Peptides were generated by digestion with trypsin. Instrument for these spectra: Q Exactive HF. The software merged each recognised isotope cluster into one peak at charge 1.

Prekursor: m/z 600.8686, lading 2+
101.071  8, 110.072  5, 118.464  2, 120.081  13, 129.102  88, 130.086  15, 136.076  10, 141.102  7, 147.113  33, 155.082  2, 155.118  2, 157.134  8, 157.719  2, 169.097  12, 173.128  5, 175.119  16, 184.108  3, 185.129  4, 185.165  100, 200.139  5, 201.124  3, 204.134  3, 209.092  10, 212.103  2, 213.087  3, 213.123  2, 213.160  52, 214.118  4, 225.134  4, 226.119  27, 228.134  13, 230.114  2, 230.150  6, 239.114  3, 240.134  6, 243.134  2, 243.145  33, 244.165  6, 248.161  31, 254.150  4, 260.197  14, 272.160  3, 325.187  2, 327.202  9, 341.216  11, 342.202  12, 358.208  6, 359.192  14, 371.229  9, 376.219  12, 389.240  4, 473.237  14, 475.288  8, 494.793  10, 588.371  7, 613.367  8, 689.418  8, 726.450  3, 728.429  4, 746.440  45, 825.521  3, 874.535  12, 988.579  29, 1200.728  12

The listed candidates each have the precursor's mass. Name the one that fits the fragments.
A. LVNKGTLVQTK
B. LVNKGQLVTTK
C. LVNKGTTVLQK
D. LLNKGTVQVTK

A fits best. For the b and y ions, the match counts are 15 for A, 9 for B, 10 for C and 5 for D.

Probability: 0.99
Peak identities:
147.11: y1 +K
248.16: y2 +T
376.22: y3 +Q
475.29: y4 +V
588.37: y5 +L
689.42: y6 +T
746.44: y7 +G
874.54: y8 +K
988.58: y9 +N
494.79: y9(2+)
213.16: b2 +LV
327.20: b3 +N
613.37: b6 +KGT
726.45: b7 +L
825.52: b8 +V
129.10: y1-H2O
130.09: y1-NH3
230.15: y2-H2O
358.21: y3-H2O
359.19: y3-NH3
728.43: y7-H2O
185.17: a2
1200.73: prec
200.14: VQ-CO internal
212.10: QT-H2O internal
214.12: VN internal
228.13: VQ internal
230.11: QT internal
243.15: NK internal
254.15: GTL-H2O internal
272.16: GTL internal
341.22: LVQ internal
371.23: GTLV internal
101.07: imm Q